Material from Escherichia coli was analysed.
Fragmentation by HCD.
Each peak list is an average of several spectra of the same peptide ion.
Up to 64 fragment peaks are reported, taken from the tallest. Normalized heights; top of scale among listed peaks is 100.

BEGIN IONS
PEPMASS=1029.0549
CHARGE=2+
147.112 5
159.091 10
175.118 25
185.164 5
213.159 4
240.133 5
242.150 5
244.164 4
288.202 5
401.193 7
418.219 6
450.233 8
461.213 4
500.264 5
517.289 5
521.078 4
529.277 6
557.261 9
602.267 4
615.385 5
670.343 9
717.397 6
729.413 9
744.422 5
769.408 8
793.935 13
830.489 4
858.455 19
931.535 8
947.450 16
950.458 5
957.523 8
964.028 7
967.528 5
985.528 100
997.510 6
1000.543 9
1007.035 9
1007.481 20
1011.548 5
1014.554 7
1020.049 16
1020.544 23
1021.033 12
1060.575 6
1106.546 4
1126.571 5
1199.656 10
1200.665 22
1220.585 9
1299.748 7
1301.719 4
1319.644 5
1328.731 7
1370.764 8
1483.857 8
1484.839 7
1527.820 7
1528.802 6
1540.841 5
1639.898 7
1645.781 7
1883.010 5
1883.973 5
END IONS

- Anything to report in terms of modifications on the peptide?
  No modification to report.

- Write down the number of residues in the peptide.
  17 residues in total.

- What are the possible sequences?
  IVEEELQRETLSIVGWR [near certain, 99%]

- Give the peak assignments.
  175.118,y1
1020.544,prec-NH3++
858.455,y14++
1020.049,prec-H2O++
793.935,y13++
1021.033,prec-NH3++ M+1
159.091,Imm-W
1199.656,y10-NH3
729.413,y12++
931.535,y8
401.193,y3-NH3
1639.898,b14
418.219,y3
1060.575,y9
717.397,y6
185.164,a2
500.264,y4-NH3
517.289,y4
1126.571,b9
830.489,y7
213.159,b2

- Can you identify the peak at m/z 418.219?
  m/z 418.219 is assigned as y3, that is, the last 3 residues (GWR), charge 1+.

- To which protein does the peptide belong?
  Glutamate synthase [NADPH] large chain (gltB, P09831), residues 101 to 117.

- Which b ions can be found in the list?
  b2, b9 and b14.